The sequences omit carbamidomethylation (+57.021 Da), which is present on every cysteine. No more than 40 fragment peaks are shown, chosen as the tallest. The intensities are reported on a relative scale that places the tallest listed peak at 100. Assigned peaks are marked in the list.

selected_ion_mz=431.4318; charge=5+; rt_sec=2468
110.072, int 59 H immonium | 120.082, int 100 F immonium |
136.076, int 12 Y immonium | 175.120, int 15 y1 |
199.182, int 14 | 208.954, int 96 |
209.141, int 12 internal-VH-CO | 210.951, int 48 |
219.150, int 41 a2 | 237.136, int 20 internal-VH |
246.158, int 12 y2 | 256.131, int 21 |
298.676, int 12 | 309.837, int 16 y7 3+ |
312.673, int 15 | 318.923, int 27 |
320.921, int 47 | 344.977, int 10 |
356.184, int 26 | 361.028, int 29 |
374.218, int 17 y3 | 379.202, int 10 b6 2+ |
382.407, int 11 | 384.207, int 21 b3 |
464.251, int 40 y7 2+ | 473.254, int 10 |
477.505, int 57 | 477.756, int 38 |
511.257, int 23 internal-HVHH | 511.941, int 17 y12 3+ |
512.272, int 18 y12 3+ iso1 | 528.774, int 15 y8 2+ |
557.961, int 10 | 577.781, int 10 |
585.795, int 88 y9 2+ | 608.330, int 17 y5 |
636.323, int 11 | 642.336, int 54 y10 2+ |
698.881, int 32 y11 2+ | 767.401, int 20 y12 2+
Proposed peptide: FVHVHHLINEYRPHQAR, very high
Error: +1.6 ppm
Residues whose order the peaks leave open: F1-H3, V4-H5, Y11-R12, P13-H14

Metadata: Origin (species): Homo sapiens. Method used for fragmentation: HCD.